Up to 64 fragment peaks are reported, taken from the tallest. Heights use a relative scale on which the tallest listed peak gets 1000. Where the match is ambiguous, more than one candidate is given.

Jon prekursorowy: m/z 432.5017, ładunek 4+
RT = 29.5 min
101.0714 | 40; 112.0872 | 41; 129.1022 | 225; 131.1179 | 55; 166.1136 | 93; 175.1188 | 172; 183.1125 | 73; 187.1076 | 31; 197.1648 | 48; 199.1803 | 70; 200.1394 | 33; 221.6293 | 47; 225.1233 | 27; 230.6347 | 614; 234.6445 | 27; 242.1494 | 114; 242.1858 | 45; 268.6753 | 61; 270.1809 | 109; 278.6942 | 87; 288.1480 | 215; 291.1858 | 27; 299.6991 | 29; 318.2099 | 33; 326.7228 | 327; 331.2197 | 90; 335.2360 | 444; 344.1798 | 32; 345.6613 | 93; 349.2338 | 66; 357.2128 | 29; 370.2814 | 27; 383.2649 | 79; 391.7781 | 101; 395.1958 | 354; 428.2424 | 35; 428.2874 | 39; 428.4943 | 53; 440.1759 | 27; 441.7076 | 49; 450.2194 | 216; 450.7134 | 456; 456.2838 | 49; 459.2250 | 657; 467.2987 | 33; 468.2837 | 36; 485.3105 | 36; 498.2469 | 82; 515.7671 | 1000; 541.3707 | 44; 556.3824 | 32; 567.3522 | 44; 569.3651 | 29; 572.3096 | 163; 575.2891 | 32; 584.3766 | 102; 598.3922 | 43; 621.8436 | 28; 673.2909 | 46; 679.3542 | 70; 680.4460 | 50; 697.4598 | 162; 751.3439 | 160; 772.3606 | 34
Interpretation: KLKDVLLQVDDERR
Confidence: firm
Next best: nothing close
Elemental formula: C74H131N23O24
Backbone bonds with an ion: 12 of 13
Protein match: Myosin-9 (MYH9, P35579)
Precursor neutral mass: 1725.978 Da
Residues whose order the peaks leave open: K1-L2
Annotated peaks: 101.0714 Q immonium, 112.0872 R-NH3 immonium, 166.1136 y2++, 175.1188 y1, 221.6293 y3-H2O++, 230.6347 y3++, 234.6445 b4-NH3++, 242.1494 int. LQ, 242.1858 b2, 288.1480 y4++, 331.2197 y2, 344.1798 y8+++, 345.6613 y5++, 349.2338 b6++, 357.2128 int. LKD, 370.2814 b3, 395.1958 y6++, 428.2424 p-NH3++++, 428.4943 p-NH3++++ iso1, 450.2194 y7-H2O++, 450.7134 y7-NH3++, 456.2838 int. LKDV, 459.2250 y7++, 467.2987 b4-H2O, 468.2837 b4-NH3, 485.3105 b4, 515.7671 y8++, 556.3824 a5, 567.3522 b5-NH3, 572.3096 y9++, 575.2891 y4, 584.3766 b5, 621.8436 y10++, 673.2909 y5-NH3, 679.3542 y11++, 697.4598 b6, 772.3606 y6-NH3

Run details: The sample under study is from Homo sapiens. Recorded for this sample: strain: HUVEC; material: endothelial cell lysate immunoprecipitate; genotype: p130Cas 15F mutant overexpression; treatment: VEGF; time: 60 min; extract: p130Cas IP; method: nanoLC-MS/MS Q Exactive, label-free DDA. Proteolytic enzyme: trypsin. Fragmentation was done with HCD.